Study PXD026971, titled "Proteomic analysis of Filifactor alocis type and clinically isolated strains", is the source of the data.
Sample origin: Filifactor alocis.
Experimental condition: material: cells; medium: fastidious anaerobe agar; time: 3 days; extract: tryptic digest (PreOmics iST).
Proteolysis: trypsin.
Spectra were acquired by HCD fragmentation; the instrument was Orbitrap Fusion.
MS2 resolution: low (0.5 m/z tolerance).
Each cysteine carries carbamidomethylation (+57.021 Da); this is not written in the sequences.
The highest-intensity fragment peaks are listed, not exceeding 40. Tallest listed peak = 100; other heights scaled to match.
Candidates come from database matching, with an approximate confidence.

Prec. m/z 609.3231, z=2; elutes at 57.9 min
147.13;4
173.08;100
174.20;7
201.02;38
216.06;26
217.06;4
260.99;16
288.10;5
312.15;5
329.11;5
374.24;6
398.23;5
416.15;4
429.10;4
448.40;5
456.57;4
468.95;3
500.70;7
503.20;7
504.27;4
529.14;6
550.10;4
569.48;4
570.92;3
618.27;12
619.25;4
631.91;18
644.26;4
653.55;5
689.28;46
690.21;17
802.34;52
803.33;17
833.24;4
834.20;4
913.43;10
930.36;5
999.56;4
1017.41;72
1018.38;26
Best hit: SISQLADEINK
Est. probability: 99%
Close rivals: none close
Elemental formula: C51H88N14O20
Error: +1.4 ppm
Intensity explained: 79%
Cleavages seen: 9 of 10
Taxon: Filifactor alocis
Observed mass: 1216.632 Da
Assigned peaks: 147.13 is y1 | 260.99 is y2 | 374.24 is y3 | 503.20 is y4 | 618.27 is y5 | 689.28 is y6 | 802.34 is y7 | 930.36 is y8 | 1017.41 is y9 | 201.02 is b2 | 288.10 is b3 | 416.15 is b4 | 529.14 is b5 | 913.43 is y8-17 | 999.56 is y9-18 | 398.23 is b4-18 | 173.08 is a2 | 619.25 is y5 isotope | 690.21 is y6 isotope | 803.33 is y7 isotope | 1018.38 is y9 isotope